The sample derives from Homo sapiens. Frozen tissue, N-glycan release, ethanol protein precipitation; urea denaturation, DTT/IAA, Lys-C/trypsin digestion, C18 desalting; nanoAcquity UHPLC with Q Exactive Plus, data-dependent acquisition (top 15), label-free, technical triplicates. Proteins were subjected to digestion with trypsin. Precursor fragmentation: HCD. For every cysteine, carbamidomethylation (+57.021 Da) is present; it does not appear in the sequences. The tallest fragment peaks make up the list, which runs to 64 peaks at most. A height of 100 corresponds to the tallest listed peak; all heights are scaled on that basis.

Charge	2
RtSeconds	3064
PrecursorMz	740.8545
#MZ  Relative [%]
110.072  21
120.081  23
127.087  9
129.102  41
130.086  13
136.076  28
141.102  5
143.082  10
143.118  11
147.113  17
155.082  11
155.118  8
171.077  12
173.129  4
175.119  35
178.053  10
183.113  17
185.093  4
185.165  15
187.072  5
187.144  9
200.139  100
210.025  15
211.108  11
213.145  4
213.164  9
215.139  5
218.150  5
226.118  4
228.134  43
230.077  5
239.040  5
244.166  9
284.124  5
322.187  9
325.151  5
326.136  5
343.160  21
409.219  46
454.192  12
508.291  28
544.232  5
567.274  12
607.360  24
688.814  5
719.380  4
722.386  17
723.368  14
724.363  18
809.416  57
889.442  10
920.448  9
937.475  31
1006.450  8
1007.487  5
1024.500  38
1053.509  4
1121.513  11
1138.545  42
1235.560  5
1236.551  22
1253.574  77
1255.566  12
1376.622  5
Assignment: NLN(+0.98)NSQSDVVSFR
How sure: very high, 99%
Modified residues: deamidation on N3; Elemental formula: C61H97N19O24; Calculated mass: 1479.6954 Da; Precursor error: -0.6 ppm; Source protein: Integrin alpha-5 (ITGA5, P08648); Location: 771-783; Measured neutral mass: 1479.694 Da
Peak assignments: a2 (200.139), y11 (1253.574), y7 (809.416), y3 (409.219), b2 (228.134), y10 (1138.545), y9 (1024.500), y1 (175.119), y8 (937.475), y4 (508.291), y5 (607.360), Imm-F (120.081), y11-NH3 (1236.551), b3 (343.160), y6 (722.386), y10-NH3 (1121.513), b2-NH3 (211.108), y2 (322.187), y8-NH3 (920.448), b3-H2O (325.151), b5 (544.232), y11-H2O (1235.560), b3-NH3 (326.136), internal N(+0.98)N (230.077), y9-NH3 (1007.487)